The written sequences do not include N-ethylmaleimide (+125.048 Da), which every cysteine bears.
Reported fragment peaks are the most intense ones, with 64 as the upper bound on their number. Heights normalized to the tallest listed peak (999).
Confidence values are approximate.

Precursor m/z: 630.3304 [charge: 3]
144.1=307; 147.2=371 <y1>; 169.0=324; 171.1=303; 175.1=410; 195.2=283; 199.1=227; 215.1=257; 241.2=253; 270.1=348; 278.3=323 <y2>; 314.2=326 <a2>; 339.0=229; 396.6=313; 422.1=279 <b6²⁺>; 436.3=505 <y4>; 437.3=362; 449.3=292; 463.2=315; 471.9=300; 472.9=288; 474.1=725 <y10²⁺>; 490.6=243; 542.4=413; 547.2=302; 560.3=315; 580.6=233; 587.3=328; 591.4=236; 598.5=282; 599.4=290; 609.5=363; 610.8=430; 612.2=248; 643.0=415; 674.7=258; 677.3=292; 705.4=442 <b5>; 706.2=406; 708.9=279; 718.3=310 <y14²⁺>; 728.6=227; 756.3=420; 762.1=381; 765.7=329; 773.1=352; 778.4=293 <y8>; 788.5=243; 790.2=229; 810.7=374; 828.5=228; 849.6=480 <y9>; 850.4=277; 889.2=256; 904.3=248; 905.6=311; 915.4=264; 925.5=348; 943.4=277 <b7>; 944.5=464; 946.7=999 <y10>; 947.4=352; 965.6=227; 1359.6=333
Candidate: CIIHLHTPATAAVSAMK, 99%
PTMs: only the fixed ones | Molecular formula: C83H137N23O23S2 | Calculated mass: 1887.9699 Da | Explained intensity: 25% | Bond coverage: 9 of 16 | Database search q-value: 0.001 | Protein: Beta-adducin (ADD2, P35612) | Position in protein: 224-240 | Taxon: Homo sapiens | Observed mass: 1887.969 Da

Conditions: Species in the dataset: Homo sapiens and Mus musculus. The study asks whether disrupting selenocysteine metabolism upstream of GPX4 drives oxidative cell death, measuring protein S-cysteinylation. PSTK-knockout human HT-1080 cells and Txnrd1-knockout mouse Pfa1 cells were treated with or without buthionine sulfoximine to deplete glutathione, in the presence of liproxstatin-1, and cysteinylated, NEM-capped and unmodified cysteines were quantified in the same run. Recorded for this sample: extract: in-gel tryptic digest. The peptides come from proteins digested with trypsin. Which instrument and fragmentation? Orbitrap Fusion Lumos and HCD. The fragment scans are low resolution (about ±0.5 m/z).